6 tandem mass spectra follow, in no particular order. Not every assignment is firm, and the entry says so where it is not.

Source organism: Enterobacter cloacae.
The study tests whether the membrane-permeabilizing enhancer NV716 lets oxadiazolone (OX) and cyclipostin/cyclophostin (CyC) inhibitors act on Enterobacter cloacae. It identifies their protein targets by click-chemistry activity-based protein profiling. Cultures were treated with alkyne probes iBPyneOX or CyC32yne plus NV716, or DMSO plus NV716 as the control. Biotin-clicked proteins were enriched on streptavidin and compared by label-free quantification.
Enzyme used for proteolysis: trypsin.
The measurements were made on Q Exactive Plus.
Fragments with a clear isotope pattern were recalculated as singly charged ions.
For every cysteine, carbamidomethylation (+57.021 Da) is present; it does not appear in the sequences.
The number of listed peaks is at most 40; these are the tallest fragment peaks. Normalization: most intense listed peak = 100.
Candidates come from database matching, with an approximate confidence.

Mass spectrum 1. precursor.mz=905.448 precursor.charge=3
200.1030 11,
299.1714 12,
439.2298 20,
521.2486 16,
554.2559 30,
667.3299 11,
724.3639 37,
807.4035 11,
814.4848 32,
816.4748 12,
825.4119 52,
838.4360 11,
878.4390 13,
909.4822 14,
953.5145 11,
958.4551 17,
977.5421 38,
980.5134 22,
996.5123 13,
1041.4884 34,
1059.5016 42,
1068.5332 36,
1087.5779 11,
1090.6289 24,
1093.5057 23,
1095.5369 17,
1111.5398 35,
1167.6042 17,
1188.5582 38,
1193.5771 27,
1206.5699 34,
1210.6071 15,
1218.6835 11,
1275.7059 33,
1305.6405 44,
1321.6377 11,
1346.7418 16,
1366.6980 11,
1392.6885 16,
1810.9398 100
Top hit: LPTPEEYQTFVAQVDK[Carbamyl]TAVDTYR
Posterior probability: 0.90
Formula: C121H184N30O41
Explained intensity: 52%
Peak assignments:
mz,ion
825.4119,y_7
1305.6405,b_11
1059.5016,b_9
1188.5582,b_10-H2O
724.3639,y_6
1111.5398,y_9
1041.4884,b_9-H2O
1206.5699,b_10
554.2559,y_4
1193.5771,y_10-NH3
439.2298,y_3
958.4551,b_8
1392.6885,y_12-NH3
1210.6071,y_10
996.5123,y_8
299.1714,int VAQ
807.4035,y_7-H2O
200.1030,int AQ
667.3299,b_6
1321.6377,y_11-NH3

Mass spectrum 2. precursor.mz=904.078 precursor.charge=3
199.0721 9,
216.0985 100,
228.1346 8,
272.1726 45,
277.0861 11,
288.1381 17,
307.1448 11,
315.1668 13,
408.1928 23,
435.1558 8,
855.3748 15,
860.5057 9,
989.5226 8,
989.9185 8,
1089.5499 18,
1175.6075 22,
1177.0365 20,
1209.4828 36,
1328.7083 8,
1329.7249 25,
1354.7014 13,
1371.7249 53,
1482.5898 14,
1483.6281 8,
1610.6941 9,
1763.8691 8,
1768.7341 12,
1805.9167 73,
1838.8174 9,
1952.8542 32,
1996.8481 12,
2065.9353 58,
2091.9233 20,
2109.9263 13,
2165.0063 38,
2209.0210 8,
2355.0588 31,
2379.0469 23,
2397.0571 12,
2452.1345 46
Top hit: no reliable match

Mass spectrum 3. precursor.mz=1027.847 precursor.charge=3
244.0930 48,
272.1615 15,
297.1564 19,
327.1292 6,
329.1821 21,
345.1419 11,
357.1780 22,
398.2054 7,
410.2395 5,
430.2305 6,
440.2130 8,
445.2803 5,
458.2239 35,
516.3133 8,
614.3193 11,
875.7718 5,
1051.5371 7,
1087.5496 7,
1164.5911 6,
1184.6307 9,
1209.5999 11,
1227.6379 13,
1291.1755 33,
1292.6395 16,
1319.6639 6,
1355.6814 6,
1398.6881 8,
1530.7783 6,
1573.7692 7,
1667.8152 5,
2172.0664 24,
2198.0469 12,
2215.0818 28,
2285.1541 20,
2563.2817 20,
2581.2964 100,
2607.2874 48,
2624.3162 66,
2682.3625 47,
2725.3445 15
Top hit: DAGITPAQIGYVNAHGTSTPAGDK[Carbamyl]AEAQAVK
Posterior probability: 0.25
Peak assignments:
mz,ion
2624.3162,y_26
244.0930,b_3
2607.2874,y_26-NH3
458.2239,b_5
2215.0818,y_22
357.1780,b_4
329.1821,a_4
297.1564,int PAQ
272.1615,int GIT
2725.3445,y_27
1227.6379,y_12
2198.0469,y_22-NH3
1209.5999,y_12-H2O
614.3193,y_12(2+)
516.3133,y_5
1398.6881,y_14-NH3
440.2130,b_5-H2O
398.2054,int TPAQ
1087.5496,b_11
1573.7692,y_16
430.2305,a_5
1164.5911,y_23(2+)
410.2395,int PAQI
445.2803,y_4

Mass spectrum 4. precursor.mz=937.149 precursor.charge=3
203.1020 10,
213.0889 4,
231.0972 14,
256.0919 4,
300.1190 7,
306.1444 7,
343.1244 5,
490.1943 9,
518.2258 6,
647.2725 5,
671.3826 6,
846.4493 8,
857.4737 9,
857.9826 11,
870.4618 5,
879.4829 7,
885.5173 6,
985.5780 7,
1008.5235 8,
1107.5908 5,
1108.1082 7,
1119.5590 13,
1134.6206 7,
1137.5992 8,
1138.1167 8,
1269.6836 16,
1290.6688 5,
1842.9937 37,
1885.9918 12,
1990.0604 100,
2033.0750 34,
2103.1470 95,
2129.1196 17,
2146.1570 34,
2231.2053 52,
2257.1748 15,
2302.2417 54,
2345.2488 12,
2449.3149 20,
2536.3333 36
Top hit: unassigned

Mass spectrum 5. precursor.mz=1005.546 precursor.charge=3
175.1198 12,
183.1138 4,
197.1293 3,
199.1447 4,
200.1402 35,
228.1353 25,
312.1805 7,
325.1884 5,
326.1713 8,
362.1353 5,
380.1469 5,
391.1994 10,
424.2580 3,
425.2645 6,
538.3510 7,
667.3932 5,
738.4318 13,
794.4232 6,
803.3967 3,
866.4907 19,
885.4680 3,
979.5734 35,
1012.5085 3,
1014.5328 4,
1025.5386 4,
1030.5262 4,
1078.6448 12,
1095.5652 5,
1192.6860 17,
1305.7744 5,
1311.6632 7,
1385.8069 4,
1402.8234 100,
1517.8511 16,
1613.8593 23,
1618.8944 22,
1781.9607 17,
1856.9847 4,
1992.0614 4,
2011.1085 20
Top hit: VVILGSGVVGVTSAWYLSQAGHEVTVIDR isolated at M+2
Posterior probability: 0.60
Peak assignments:
mz,ion
175.1198,y_1
1311.6632,y_12
794.4232,y_14(2+)
199.1447,b_2
1025.5386,y_9

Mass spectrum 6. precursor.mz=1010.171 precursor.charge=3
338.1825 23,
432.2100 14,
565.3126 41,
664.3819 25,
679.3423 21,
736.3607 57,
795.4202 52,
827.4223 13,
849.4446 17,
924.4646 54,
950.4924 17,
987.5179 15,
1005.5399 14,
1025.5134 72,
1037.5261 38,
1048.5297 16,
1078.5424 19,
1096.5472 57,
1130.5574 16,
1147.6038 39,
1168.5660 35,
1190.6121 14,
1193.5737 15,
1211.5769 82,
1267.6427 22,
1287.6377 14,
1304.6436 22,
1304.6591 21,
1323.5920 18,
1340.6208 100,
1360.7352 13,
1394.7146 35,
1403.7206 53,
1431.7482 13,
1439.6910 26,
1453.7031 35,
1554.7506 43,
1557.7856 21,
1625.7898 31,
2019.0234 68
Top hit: KIYADK[Carbamyl]LEGENVATLEDATEMVNLYR
Posterior probability: 0.85
Could also be: K[Carbamyl]IYADKLEGENVATLEDATEMVNLYR (prob. 0.05)
Formula: C131H210N34O46S
Explained intensity: 62%
Protein match: 2-oxoglutarate dehydrogenase E1 component (sucA, A0A7H8UJN6)
Residues: 487-512
Peak assignments under the best match:
mz,ion
1340.6208,y_11
1211.5769,y_10
1025.5134,y_8
1096.5472,y_9
924.4646,y_7
1403.7206,b_12
795.4202,y_6
1554.7506,y_13
565.3126,y_4
1453.7031,y_12
1625.7898,y_14
664.3819,y_5
338.1825,y_2
1304.6436,b_11
1557.7856,b_14-H2O
1078.5424,y_9-H2O
1323.5920,y_11-NH3
1193.5737,y_10-H2O
987.5179,b_8-NH3
1190.6121,b_10
1287.6377,b_11-NH3